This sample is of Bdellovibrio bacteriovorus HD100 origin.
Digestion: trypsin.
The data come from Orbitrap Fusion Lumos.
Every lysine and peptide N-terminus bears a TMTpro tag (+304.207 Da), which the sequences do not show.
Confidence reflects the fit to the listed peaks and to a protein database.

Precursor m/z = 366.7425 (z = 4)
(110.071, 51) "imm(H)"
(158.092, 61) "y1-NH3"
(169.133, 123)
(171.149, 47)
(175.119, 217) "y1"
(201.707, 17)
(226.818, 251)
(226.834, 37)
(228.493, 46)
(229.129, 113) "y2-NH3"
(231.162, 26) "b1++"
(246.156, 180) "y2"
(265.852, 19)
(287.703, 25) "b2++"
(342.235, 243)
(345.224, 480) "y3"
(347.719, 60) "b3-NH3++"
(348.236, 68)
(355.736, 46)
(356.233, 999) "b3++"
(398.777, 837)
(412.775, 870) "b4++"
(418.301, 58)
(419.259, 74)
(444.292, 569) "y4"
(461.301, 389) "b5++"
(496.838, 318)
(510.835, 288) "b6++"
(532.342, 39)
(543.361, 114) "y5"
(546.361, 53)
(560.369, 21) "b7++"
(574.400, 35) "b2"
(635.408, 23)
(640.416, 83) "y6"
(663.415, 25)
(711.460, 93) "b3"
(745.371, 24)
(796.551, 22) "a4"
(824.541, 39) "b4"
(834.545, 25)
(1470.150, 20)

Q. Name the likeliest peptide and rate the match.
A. RLHIPVVVAR [0.99]

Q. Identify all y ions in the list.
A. y1, y2, y3, y4, y5 and y6.

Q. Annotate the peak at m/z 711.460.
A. m/z 711.460: b3, the first 3 residues (RLH), charge 1+.

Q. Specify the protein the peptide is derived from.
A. Imidazole glycerol phosphate synthase subunit HisH (hisH, P60597), residues 21 to 30.